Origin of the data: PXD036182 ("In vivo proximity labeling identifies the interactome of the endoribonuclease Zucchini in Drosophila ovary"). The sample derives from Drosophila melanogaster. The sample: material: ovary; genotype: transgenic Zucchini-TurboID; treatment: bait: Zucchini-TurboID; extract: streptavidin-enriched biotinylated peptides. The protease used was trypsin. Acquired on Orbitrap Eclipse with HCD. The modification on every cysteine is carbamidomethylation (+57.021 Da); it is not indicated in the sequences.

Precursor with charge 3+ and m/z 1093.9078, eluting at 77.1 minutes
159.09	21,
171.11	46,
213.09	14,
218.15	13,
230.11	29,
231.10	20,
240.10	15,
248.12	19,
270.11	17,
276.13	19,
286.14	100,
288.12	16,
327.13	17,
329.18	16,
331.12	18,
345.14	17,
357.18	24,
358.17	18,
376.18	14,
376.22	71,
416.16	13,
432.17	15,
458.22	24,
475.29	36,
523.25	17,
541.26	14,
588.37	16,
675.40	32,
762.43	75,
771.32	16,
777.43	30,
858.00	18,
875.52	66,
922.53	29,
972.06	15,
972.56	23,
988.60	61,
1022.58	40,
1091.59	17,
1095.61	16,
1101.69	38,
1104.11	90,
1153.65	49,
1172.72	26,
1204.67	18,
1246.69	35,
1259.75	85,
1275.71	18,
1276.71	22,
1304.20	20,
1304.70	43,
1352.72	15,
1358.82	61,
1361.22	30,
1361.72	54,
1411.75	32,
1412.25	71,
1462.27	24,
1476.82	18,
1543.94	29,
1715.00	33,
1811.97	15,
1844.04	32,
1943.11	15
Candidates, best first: {"GIDATTNDWVYTVEGNGKVSALLLSSLVGTAK": "99%"}
PTMs: none | Calculated monoisotopic mass: 3278.7034 Da | Residues the ladder does not order: G1-I2, G15-N16, G17-K18, G29-T30, A31-K32
Labelled peaks: 218.15 y2, 376.22 y4, 475.29 y5, 588.37 y6, 675.40 y7, 762.43 y8, 875.52 y9, 988.60 y10, 1101.69 y11, 1172.72 y12, 1259.75 y13, 1358.82 y14, 1543.94 y16, 1715.00 y18, 858.00 y18++, 1844.04 y19, 922.53 y19++, 1943.11 y20, 972.06 y20++, 1022.58 y21++, 1104.11 y22++, 1153.65 y23++, 1246.69 y24++, 1304.20 y25++, 1361.22 y26++, 1411.75 y27++, 1462.27 y28++, 171.11 b2, 286.14 b3, 357.18 b4, 458.22 b5, 1095.61 y22-NH3++, 541.26 b6-H2O, 771.32 b8-NH3, 329.18 a4, 230.11 internal-GTA, 270.11 internal-DAT-H2O, 288.12 internal-DAT, 331.12 internal-TND, 416.16 internal-NDW, 432.17 internal-TTND, 159.09 imm W, 972.56 y20++ isotope, 1304.70 y25++ isotope, 1361.72 y26++ isotope, 1412.25 y27++ isotope